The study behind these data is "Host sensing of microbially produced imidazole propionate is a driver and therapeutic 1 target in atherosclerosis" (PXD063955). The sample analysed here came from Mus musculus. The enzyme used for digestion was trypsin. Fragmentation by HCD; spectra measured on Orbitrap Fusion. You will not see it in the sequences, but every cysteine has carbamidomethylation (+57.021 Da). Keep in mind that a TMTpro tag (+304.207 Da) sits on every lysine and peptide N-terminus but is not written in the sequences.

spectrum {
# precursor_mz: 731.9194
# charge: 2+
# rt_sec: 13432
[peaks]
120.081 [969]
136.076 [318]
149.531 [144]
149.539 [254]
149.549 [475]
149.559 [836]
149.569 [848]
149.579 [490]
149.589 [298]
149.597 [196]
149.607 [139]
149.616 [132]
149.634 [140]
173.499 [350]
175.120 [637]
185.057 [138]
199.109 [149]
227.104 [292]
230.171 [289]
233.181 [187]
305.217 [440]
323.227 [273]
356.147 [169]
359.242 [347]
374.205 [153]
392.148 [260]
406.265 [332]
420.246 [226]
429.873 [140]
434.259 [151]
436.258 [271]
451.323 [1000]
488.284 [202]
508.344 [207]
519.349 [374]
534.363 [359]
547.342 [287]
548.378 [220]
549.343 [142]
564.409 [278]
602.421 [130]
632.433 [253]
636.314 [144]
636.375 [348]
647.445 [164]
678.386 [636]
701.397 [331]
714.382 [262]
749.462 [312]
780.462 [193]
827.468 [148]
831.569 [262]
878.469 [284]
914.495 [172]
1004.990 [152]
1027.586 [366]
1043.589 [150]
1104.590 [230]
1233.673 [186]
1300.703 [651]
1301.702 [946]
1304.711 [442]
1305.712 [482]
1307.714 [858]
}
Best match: MLSLPEELAR [99%]
Modifications: only the fixed ones
Chemical formula: C58[13C]7H112N14[15N]2O19S
Matched intensity: 17%
Cleavages seen: 7 of 9
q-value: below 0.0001
Protein's organism: Mus musculus
Measured neutral mass: 1461.824 Da
Residues the ladder does not order: P5-E6, L8-A9
Peak assignments:
- 175.12: y1
- 305.22: whole tag
- 1027.59: y9
- 636.38: b3
- 359.24: y3
- 749.46: b4
- 436.26: b1
- 714.38: y6
- 488.28: y4
- 914.50: y8
- 827.47: y7
- 549.34: b2